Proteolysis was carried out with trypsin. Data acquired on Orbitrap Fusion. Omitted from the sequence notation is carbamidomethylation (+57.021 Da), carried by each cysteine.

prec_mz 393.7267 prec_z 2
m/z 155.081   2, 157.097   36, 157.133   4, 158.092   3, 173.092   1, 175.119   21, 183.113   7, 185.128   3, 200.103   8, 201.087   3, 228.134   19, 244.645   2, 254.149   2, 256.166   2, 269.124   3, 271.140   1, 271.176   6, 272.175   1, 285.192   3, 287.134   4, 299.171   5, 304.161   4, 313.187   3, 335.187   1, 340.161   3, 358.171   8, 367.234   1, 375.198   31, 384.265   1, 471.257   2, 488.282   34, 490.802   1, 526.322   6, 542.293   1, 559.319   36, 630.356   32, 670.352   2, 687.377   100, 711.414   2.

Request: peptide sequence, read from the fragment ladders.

Taking the precursor at m/z 393.7267 with its charge of 2+, we get a neutral mass of 785.439 Da.

y series (read from the C-terminus; start 19.018, water plus a proton):
y1 175.119: +156.101 = R
y2 304.161: +129.042 = E
y3 375.198: +71.037 = A
y4 488.282: +113.084 = L/I
y5 559.319: +71.037 = A
y6 630.356: +71.037 = A
y7 687.377: +57.021 = G
Step from the last y ion to MH+: 99.07 = V

b ions in order from the N-terminus, measured from a proton (1.007):
b? 157.097: +156.090 = a gap, perhaps R, or G + V
b? 228.134: +71.037 = A
b? 299.171: +71.037 = A

The sequence assigned to this spectrum is VGAAIAER, and its computed mass is 785.440 Da. Caveat: nothing in these steps tells L from I.

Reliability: firm
Peak assignments: 157.097 [b2], 157.133 [AI-28 internal], 158.092 [y1-17], 173.092 [AE-28 internal], 175.119 [y1], 185.128 [AI internal], 200.103 [GAA internal], 201.087 [AE internal], 228.134 [b3], 244.645 [y4^2+], 256.166 [AAI internal], 271.176 [a4], 287.134 [y2-17], 299.171 [b4], 304.161 [y2], 313.187 [GAAI internal], 335.187 [y7-18^2+], 358.171 [y3-17], 375.198 [y3], 471.257 [y4-17], 488.282 [y4], 542.293 [y5-17], 559.319 [y5], 630.356 [y6], 670.352 [y7-17], 687.377 [y7]